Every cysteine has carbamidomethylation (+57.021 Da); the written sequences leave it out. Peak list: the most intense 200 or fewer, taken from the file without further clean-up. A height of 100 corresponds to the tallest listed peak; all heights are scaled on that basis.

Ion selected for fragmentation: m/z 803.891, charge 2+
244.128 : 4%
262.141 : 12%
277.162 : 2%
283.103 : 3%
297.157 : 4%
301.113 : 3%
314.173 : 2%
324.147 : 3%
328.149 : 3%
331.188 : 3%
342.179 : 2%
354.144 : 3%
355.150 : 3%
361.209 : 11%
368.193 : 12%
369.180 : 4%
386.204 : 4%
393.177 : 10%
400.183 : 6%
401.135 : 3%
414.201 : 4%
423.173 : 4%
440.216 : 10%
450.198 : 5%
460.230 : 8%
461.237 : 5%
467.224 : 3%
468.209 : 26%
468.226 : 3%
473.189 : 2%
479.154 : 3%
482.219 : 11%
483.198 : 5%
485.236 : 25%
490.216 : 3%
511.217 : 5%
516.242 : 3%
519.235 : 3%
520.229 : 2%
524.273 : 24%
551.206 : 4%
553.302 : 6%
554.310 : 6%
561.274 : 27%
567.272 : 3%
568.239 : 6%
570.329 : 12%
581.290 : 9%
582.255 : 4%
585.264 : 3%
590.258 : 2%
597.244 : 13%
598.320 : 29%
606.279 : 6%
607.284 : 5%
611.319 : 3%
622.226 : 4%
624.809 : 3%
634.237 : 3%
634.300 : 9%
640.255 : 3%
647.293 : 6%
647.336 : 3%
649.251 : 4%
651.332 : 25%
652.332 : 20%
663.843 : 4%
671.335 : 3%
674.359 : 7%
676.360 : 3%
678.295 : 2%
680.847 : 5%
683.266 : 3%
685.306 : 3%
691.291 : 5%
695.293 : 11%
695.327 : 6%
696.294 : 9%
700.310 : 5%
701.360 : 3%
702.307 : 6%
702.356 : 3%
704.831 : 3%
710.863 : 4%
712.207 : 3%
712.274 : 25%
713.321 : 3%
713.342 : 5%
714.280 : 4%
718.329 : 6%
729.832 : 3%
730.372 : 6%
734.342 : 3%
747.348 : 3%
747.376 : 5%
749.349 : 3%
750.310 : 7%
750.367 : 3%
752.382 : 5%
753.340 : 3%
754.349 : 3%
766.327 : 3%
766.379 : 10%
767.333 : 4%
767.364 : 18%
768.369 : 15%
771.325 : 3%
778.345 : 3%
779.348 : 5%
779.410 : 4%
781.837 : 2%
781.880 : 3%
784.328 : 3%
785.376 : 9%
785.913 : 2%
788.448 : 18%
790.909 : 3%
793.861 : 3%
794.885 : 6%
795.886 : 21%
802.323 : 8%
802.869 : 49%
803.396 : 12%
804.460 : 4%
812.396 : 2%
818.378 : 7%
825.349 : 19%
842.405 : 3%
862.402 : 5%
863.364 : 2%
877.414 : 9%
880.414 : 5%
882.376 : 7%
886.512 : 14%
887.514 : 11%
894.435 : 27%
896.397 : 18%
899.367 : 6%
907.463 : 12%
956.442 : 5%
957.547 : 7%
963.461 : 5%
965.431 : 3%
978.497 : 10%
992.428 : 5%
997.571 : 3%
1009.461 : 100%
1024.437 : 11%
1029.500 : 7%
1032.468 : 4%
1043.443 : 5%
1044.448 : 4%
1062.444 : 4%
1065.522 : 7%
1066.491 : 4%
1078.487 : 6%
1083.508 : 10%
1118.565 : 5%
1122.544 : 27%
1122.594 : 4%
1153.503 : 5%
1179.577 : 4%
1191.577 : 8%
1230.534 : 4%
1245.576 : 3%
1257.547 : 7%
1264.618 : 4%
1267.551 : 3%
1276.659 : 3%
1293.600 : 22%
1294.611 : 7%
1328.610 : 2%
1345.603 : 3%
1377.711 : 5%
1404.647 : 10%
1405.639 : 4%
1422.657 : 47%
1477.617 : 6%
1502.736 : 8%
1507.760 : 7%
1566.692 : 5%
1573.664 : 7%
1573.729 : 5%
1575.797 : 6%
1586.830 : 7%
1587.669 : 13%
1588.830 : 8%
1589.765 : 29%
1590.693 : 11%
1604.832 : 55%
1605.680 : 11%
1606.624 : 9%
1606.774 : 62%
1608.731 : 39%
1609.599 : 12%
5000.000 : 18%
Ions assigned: 262.141 is y2 | 361.209 is y3 | 524.273 is y4 | 766.379 is y6 | 894.435 is y7 | 1009.461 is y8 | 1122.544 is y9 | 1293.600 is y11 | 1422.657 is y12 | 314.173 is b3 | 485.236 is b5 | 598.320 is b6 | 713.342 is b7 | 1083.508 is b10 | 244.128 is y2-H2O | 749.349 is y6-NH3 | 877.414 is y7-NH3 | 992.428 is y8-NH3 | 1404.647 is y12-H2O | 467.224 is b5-H2O | 468.209 is b5-NH3 | 581.290 is b6-NH3 | 1066.491 is b10-NH3 | 1328.610 is b12-NH3 | 570.329 is a6 | 794.885 is precursor-H2O²⁺ | 1606.774 is precursor | 283.103 is int. EGN-H2O | 301.113 is int. EGN | 400.183 is int. GNID | 414.201 is int. LEGN | 1294.611 is y11 13C | 1405.639 is y12-H2O 13C
Leading candidate: ALEGNIDQNQYVDK - very high
Formula: C68H107N19O26
Theoretical neutral mass: 1605.7635 Da
Share of listed intensity explained: 32%
Precursor neutral mass: 1605.767 Da
Residues the ladder does not order: A1-L2, G4-N5, N9-Q10, D13-K14
Probable second peptide in the scan: VQTGTCAVLITGNNR, 2+, precursor 802.42. Ions: 386.204 is b4 | 460.230 is y4 | 561.274 is y5 | 674.359 is y6 | 886.512 is y8 | 957.547 is y9

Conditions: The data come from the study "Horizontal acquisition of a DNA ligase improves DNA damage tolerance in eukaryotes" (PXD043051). The sample analysed here came from Adineta vaga. The protein sample was treated with trypsin for digestion. Which instrument? timsTOF Pro.